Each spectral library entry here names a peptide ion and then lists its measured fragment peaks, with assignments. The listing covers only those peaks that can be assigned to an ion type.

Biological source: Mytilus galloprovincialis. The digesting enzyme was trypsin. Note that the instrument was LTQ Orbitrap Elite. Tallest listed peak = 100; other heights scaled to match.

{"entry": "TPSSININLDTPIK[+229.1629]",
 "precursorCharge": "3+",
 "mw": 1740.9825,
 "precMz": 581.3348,
 "data": [[171.113, 20, "a2"], [181.098, 9, "b2-H2O"], [199.107, 15, "b2"], [230.170, 57, "cleaved tag"], [254.113, 15, "int. PSS-H2O"], [268.129, 10, "b3-H2O"], [272.125, 11, "int. PSS"], [286.139, 7, "b3"], [293.711, 6, "y3^2"], [297.156, 5, "int. SIN-H2O"], [315.167, 7, "int. SIN"], [355.161, 21, "b4-H2O"], [359.250, 6, "y1-NH3"], [373.173, 12, "b4"], [376.276, 100, "y1"], [385.208, 6, "int. PSSI"], [402.198, 7, "int. SSIN"], [468.245, 8, "b5-H2O"], [486.257, 9, "b5"], [489.359, 50, "y2"], [499.253, 13, "int. PSSIN"], [586.412, 76, "y3"], [600.300, 24, "b6"], [784.477, 39, "y5-H2O"], [1011.602, 8, "y7-H2O"]]}
Conf.: 0.99

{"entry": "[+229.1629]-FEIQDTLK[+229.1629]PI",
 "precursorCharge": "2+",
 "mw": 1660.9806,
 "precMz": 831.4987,
 "data": [[229.155, 10, "y2"], [230.170, 100, "cleaved tag"], [349.243, 10, "a1"], [377.238, 14, "b1"], [478.287, 8, "a2"], [506.279, 40, "b2"], [572.396, 8, "int. TLK[+229.1629]"], [586.413, 10, "y3"], [619.366, 11, "b3"], [747.417, 13, "b4"], [800.542, 13, "y5"], [862.449, 30, "b5"], [915.570, 8, "y6"], [963.497, 16, "b6"], [1043.625, 6, "y7"], [1076.581, 21, "b7"], [1433.844, 27, "b8"], [1661.988, 76, "precursor"]]}
Conf.: 0.99

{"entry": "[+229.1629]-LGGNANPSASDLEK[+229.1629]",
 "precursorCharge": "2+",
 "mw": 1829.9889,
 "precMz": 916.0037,
 "data": [[230.170, 100, "cleaved tag"], [238.120, 5, "int. PSA-H2O"], [256.130, 4, "int. PSA"], [315.259, 26, "a1"], [343.254, 15, "b1"], [376.276, 30, "y1"], [400.277, 11, "b2"], [457.298, 8, "b3"], [458.188, 6, "int. PSASD"], [505.317, 15, "y2"], [543.347, 9, "a4"], [571.341, 36, "b4"], [614.381, 21, "a5"], [618.402, 16, "y3"], [642.376, 22, "b5"], [728.424, 12, "a6"], [733.432, 5, "y4"], [756.419, 51, "b6"], [820.462, 10, "y5"], [891.500, 7, "y6"], [1075.578, 35, "y8"]]}
Conf.: 0.99

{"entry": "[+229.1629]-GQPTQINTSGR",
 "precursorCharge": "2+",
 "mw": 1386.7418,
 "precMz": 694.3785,
 "data": [[101.070, 15, "immonium Q"], [112.086, 11, "immonium R-NH3"], [158.092, 26, "y1-NH3"], [175.119, 38, "y1"], [215.113, 13, "y2-NH3"], [230.170, 100, "cleaved tag"], [232.140, 13, "y2"], [259.196, 22, "a1"], [287.191, 71, "b1"], [302.146, 12, "y3-NH3"], [309.156, 26, "int. QPT-H2O"], [319.172, 19, "y3"], [327.166, 37, "int. QPT"], [387.255, 57, "a2"], [415.249, 88, "b2"], [440.249, 18, "int. PTQI"], [517.235, 21, "y5-NH3"], [534.259, 19, "y5"], [595.343, 9, "b4-H2O"], [613.348, 39, "b4"], [647.342, 9, "y6"], [713.412, 18, "a5"], [741.409, 78, "b5"], [775.403, 15, "y7"], [854.491, 15, "b6"], [876.457, 9, "y8"], [956.478, 11, "y9-NH3"], [973.504, 75, "y9"]]}
Conf.: 0.99

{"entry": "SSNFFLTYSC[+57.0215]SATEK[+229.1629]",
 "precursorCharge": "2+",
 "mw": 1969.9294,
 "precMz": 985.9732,
 "data": [[120.081, 81, "immonium F"], [136.076, 15, "immonium Y"], [175.072, 14, "b2"], [230.170, 100, "cleaved tag"], [271.104, 28, "b3-H2O"], [289.114, 86, "b3"], [349.151, 19, "int. SNF"], [376.276, 74, "y1"], [408.188, 47, "a4"], [436.184, 36, "b4"], [505.319, 47, "y2"], [606.367, 49, "y3"], [677.404, 36, "y4"], [764.436, 45, "y5"], [924.468, 46, "y6"], [1011.496, 77, "y7"], [1174.561, 35, "y8"], [1275.607, 45, "y9"], [1388.685, 12, "y10"]]}
Conf.: 0.99